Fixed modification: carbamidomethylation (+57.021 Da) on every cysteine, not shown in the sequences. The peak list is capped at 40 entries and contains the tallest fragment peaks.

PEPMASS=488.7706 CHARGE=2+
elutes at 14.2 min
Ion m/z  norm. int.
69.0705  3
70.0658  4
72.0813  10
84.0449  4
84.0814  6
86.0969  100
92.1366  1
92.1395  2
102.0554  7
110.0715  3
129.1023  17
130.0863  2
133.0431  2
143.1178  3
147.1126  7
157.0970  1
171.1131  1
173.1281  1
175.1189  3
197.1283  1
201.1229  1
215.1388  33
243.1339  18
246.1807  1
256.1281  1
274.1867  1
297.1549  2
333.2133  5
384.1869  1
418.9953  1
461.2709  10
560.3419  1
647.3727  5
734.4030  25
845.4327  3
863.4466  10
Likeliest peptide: IESSVGASVK (99%)
Elemental formula: C41H73N11O16; Monoisotopic mass: 975.5237 Da; Mass error: +3.0 ppm; Intensity explained: 89%; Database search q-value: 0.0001; Source protein: Biotin-requiring enzyme (RIL182_02106, C7GDI7); Location: 67-76; Protein's organism: Roseburia intestinalis; Residues the ladder does not order: G6-A7
Peak identities: 72.0813 = imm(V), 84.0449 = imm(E-H2O), 84.0814 = imm(K-NH3), 86.0969 = imm(L/I), 102.0554 = imm(E), 129.1023 = y1-H2O, 130.0863 = y1-NH3, 147.1126 = y1, 157.0970 = int(VG), 215.1388 = a2, 243.1339 = b2, 246.1807 = y2, 333.2133 = y3, 461.2709 = y5, 560.3419 = y6, 647.3727 = y7, 734.4030 = y8, 845.4327 = y9-H2O, 863.4466 = y9

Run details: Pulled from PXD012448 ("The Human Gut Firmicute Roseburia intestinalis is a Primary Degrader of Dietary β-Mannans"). The sample material stems from Roseburia intestinalis L1-82. Sample details: strain: L1-82; genome: PRJNA30005; medium: YCFA with 0.5% glucose; time: mid-exponential phase. The peptides come from proteins digested with trypsin. Instrument used: Q Exactive. Fragmentation used: HCD.